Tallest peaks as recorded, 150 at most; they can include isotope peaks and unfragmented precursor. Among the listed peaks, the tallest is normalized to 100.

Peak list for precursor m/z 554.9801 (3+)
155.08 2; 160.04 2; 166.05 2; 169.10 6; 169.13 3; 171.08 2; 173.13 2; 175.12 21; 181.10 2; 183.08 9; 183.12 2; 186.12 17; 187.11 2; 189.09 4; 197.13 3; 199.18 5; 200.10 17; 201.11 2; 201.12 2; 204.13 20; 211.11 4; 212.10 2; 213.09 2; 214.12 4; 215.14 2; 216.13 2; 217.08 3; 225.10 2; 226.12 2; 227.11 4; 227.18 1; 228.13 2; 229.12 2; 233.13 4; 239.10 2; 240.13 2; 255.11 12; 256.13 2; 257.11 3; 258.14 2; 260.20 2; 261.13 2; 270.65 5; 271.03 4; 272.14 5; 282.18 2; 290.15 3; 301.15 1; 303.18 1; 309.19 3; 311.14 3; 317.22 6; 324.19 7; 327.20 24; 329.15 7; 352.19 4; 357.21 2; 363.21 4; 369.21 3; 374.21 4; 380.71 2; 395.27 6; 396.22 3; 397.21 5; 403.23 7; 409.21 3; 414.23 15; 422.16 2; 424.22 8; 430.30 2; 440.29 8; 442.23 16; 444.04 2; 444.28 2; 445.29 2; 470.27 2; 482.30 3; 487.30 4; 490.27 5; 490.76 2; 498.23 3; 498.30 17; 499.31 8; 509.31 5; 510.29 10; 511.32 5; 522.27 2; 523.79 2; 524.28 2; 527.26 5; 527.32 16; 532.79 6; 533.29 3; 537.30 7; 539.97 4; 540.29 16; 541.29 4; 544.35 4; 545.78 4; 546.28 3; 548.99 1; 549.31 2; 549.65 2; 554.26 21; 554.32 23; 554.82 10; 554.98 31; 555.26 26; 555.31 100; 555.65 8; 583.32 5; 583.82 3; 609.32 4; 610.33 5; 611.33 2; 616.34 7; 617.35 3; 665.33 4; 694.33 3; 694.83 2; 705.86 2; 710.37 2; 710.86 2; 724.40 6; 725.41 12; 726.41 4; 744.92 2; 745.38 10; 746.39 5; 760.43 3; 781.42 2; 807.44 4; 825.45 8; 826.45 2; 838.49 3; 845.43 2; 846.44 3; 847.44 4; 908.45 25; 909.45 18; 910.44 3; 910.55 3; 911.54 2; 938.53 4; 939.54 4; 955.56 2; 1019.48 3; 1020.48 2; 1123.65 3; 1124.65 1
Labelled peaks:
175.12 y1
290.15 y2
403.23 y3
540.29 y4
270.65 y4++
725.41 y5
363.21 y5++
838.49 y6
470.27 y7++
583.32 y9++
227.18 b2
498.30 b4
724.40 b6
825.45 b7
938.53 b8
1123.65 b9
744.92 b12++
272.14 y2-H2O
710.37 y11-NH3++
807.44 b7-H2O
199.18 a2
554.98 precursor+++
498.23 int(RDPE)
499.31 b4 iso1
541.29 y4 iso1
583.82 y9++ iso1
726.41 y5 iso1
826.45 b7 iso1
939.54 b8 iso1
1124.65 b9 iso1
Best candidate: LIRDPETIK(cam)HLDR
Reliability: high, 90%
Chemical formula: C72H123N23O22 | Explained intensity: 21% | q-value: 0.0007 | Source protein: Serine-protein kinase ATM (ATM, Q13315) | Residues: 33-45 | Protein's organism: Homo sapiens | Precursor neutral mass: 1661.918 Da

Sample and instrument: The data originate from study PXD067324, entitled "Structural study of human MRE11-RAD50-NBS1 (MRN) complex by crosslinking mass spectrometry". The sample originates from Homo sapiens. Conditions of this sample: material: purified recombinant MRN complex with ATM and DNA; strain: Expi293F (expression host); treatment: BS3 crosslinking with 80 bp dsDNA, ATP and ATM; extract: in-gel trypsin digest. The proteins had been digested by trypsin. These spectra were measured on Orbitrap Exploris 480. The software merged each recognised isotope cluster into one peak at charge 1.